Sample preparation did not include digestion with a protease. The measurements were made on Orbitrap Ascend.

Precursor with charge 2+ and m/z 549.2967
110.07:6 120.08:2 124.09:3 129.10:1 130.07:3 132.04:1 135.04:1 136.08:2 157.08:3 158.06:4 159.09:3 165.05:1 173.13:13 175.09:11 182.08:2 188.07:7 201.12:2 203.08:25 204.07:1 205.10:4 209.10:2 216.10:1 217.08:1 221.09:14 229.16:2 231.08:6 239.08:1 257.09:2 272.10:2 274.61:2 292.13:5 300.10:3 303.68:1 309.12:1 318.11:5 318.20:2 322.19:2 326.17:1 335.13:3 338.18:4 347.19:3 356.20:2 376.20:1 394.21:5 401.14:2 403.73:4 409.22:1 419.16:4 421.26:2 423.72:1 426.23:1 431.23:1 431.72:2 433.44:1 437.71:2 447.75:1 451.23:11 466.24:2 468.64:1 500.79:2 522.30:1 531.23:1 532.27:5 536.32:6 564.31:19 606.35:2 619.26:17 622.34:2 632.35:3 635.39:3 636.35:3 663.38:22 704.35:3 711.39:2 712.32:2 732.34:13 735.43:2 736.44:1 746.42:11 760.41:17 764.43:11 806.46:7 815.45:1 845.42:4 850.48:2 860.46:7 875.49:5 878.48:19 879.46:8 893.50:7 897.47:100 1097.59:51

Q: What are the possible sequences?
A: TVHQRIASW (0.99)

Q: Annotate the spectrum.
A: 110.07 -> imm(H), 159.09 -> imm(W), 173.13 -> a2, 201.12 -> b2, 205.10 -> y1, 292.13 -> y2, 338.18 -> b3, 403.73 -> b7²⁺, 466.24 -> b4, 622.34 -> b5, 632.35 -> y5, 735.43 -> b6, 760.41 -> y6, 806.46 -> b7, 875.49 -> b8-H2O, 879.46 -> y7-H2O, 893.50 -> b8, 897.47 -> y7, 1097.59 -> parent

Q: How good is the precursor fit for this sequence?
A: Calculated m/z: 549.2962; error: +1.0 ppm.

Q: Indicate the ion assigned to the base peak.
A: m/z 897.47 is y7: the last 7 residues (HQRIASW), charge 1+.

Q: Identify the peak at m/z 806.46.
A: m/z 806.46 represents b7, namely the first 7 residues (TVHQRIA), charge 1+.

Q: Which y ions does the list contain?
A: y1, y2, y5, y6 and y7.